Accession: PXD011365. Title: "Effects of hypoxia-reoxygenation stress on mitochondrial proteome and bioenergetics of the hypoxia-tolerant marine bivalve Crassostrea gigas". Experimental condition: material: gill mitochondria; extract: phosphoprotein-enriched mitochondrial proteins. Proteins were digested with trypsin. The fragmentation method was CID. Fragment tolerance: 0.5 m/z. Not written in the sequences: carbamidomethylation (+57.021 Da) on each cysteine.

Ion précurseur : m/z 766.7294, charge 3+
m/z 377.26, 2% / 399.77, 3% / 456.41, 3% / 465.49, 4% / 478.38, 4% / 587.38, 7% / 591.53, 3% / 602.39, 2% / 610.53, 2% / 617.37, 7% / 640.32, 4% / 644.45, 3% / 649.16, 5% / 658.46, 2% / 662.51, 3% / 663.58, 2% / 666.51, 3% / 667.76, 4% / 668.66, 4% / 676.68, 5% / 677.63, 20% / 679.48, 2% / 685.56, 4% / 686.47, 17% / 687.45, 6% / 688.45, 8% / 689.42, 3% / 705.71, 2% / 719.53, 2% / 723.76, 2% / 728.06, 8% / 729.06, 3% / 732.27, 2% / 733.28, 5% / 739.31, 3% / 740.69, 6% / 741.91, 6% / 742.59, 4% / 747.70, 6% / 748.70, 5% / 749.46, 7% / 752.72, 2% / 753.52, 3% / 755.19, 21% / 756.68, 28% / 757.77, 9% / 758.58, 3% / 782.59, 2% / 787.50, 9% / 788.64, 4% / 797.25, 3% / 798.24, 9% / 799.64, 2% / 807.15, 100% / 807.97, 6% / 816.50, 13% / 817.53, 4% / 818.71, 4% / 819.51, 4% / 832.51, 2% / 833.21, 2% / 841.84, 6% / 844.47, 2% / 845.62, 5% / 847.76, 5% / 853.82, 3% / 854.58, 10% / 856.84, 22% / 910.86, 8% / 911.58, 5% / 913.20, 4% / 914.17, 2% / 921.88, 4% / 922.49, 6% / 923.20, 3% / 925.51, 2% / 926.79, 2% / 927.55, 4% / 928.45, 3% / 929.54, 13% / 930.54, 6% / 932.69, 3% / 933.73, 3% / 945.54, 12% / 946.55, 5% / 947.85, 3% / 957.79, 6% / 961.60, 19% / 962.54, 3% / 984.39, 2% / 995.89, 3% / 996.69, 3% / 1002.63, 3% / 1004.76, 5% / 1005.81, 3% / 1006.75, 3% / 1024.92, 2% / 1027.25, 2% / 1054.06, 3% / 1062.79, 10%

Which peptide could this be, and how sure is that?
GVDLAMVTGTGPNGVIQADDVLR [0.99]

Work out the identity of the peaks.
mz,ion
456.41,b5
587.38,b6
617.37,y5
677.63,y13++
686.47,b7
687.45,b7 isotope
688.45,y6
689.42,y6 isotope
756.68,y15++
787.50,b8
788.64,b8 isotope
807.15,y16++
816.50,y7
817.53,y7 isotope
844.47,b9
856.84,y17++
929.54,y8
930.54,y8 isotope
945.54,b10
946.55,b10 isotope
1002.63,b11
1062.79,b22++ or y21-H2O++

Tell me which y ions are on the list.
y5, y6, y7, y8, y13, y15, y16 and y17.

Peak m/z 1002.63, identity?
The signal at m/z 1002.63 is annotated b11: the first 11 residues (GVDLAMVTGTG), charge 1+.